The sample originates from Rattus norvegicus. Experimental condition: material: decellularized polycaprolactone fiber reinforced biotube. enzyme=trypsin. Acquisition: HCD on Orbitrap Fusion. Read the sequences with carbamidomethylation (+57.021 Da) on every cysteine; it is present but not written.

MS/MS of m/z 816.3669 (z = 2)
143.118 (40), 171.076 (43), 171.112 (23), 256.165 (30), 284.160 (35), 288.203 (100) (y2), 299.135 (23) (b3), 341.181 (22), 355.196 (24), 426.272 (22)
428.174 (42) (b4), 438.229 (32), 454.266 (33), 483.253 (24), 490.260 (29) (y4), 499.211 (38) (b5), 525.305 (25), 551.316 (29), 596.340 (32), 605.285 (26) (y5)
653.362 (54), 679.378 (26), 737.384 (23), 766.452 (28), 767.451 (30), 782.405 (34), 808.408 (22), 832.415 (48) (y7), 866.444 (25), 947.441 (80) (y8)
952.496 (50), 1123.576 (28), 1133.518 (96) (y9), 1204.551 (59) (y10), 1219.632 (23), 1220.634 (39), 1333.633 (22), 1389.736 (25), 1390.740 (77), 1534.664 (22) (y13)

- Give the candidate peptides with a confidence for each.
  PSNEAWDNLDSDIR
How sure: 99%

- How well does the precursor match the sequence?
  The mass error is -1.9 ppm, as the calculated m/z is 816.3684.

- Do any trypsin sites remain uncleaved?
  It has none.

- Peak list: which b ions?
  b3, b4 and b5.

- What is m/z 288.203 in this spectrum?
  The ion observed at m/z 288.203 is y2. It represents the last 2 residues (IR), charge 1+.